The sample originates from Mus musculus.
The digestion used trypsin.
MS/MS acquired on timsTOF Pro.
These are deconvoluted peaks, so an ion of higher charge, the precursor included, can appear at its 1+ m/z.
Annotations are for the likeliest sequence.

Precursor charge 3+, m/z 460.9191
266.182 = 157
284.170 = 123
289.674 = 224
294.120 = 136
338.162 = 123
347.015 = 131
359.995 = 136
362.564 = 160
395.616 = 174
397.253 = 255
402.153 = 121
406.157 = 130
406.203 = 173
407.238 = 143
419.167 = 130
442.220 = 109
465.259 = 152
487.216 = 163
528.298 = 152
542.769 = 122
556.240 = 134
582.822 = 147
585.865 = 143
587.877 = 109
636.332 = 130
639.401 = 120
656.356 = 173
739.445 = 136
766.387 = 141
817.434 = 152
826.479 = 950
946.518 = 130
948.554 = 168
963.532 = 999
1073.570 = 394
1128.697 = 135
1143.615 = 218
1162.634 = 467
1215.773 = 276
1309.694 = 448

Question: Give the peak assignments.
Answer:
y2 +HK 284.170
y3 +I 397.253
y6 +TLQ 739.445
y7 +S 826.479
y8 +H 963.532
y10 +AQ 1162.634
y11 +F 1309.694
y8-NH3 946.518
y9-H2O 1073.570

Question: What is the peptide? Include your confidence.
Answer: {"AFAQHSTLQIHK": "firm, 99%"}

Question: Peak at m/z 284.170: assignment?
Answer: Peak m/z 284.170 -> y2: the last 2 residues (HK), charge 1+.

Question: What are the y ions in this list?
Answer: y2, y3, y6, y7, y8, y10 and y11.

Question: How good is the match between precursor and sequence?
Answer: Calculation gives m/z 460.9176, hence an error of +3.2 ppm.